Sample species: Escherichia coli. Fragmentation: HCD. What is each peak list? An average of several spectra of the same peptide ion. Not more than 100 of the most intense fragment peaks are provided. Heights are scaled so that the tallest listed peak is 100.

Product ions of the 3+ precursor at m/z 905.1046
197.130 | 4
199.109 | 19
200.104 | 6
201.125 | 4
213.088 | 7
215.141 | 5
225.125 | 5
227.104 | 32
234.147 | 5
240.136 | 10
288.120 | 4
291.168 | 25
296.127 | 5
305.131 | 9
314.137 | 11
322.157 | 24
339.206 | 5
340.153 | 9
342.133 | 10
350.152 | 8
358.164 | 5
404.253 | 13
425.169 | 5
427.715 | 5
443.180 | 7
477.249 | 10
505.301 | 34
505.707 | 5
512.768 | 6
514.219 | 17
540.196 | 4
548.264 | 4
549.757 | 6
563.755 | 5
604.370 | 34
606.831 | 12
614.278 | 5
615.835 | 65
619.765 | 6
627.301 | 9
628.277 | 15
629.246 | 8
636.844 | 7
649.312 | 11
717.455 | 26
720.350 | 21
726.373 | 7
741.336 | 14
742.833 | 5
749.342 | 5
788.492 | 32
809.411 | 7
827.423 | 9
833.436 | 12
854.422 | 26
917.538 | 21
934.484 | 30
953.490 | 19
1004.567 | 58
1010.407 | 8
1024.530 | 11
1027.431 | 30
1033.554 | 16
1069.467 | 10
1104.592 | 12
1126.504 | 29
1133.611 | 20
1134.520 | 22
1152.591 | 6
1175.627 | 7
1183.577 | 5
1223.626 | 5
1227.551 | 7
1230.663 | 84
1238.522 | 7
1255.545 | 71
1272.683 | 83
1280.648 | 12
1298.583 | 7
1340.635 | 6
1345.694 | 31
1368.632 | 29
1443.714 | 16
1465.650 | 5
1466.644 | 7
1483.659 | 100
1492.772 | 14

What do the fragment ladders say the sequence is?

At charge 3+, a precursor m/z of 905.1046 gives a neutral mass of 2712.292 Da.

Stepping through the y ions from the C-terminus, beginning from water plus a proton (19.018):
y2 234.147: +215.129 = a gap (could be K + S, in either order)
y3 291.168: +57.021 = G
y4 404.253: +113.085 = L/I
y5 505.301: +101.048 = T
y6 604.370: +99.069 = V
y7 717.455: +113.085 = L/I
y8 788.492: +71.037 = A
y9 917.538: +129.046 = E
y10 1004.567: +87.029 = S
y11 1133.611: +129.044 = E
y12 1230.663: +97.052 = P
y13 1345.694: +115.031 = D
Going from the last y ion to the whole peptide (MH+): 1367.61 = residues not identified by this step

With a proton (1.007) as the starting point, the b ladder from the N-terminus reads:
b2 350.152: +349.145 = a gap (could be W + Y, in either order)
b? 749.342: +399.190 = residues not identified by this step
b? 1027.431: +278.089 = a gap (could be D + Y, or F + M, or M + M(+15.99), in either order)
b? 1126.504: +99.073 = V
b? 1255.545: +129.041 = E
b? 1368.632: +113.087 = L/I
b? 1483.659: +115.027 = D

What the steps support is {349.145}{399.190}{278.089}VELDPESEALVTLG{215.129}; they leave the rest open. L stands for leucine or isoleucine, which have the same mass.

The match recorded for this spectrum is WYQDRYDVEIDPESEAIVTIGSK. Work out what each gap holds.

- WY: calculated 349.143, observed 349.145
- QDR: calculated 399.187, observed 399.190
- YD: calculated 278.090, observed 278.089
- SK: calculated 215.127, observed 215.129
Whole peptide: calculated 2712.292 Da, measured 2712.292.

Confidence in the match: 99%
Labelled peaks: b11 = 1483.659; y12 = 1230.663; b9 = 1255.545; y12²⁺ = 615.835; y10 = 1004.567; y5 = 505.301; y6 = 604.370; y8 = 788.492; int. PE = 227.104; y13 = 1345.694; b7 = 1027.431; b8 = 1126.504; b10 = 1368.632; y7 = 717.455; y3 = 291.168; a2 = 322.157; y9 = 917.538; y11 = 1133.611; int. PE-CO = 199.109; b7²⁺ = 514.219; b9²⁺ = 628.277; y4 = 404.253; y12-H2O²⁺ = 606.831; int. PES = 314.137; int. DPE = 342.133; int. PESEAI = 627.301; int. EID-H2O = 340.153; b7-NH3 = 1010.407; b2 = 350.152; int. PESE = 443.180; b9-NH3 = 1238.522; b11-NH3 = 1466.644; int. DP = 213.088; a9 = 1227.551; b9-NH3²⁺ = 619.765; a10 = 1340.635; int. TI = 215.141; b8²⁺ = 563.755; b5 = 749.342; b7-NH3²⁺ = 505.707; int. PES-H2O = 296.127; y2 = 234.147; b11-H2O = 1465.650; int. EID = 358.164; int. VT = 201.125; int. SEA = 288.120; int. TI-H2O = 197.130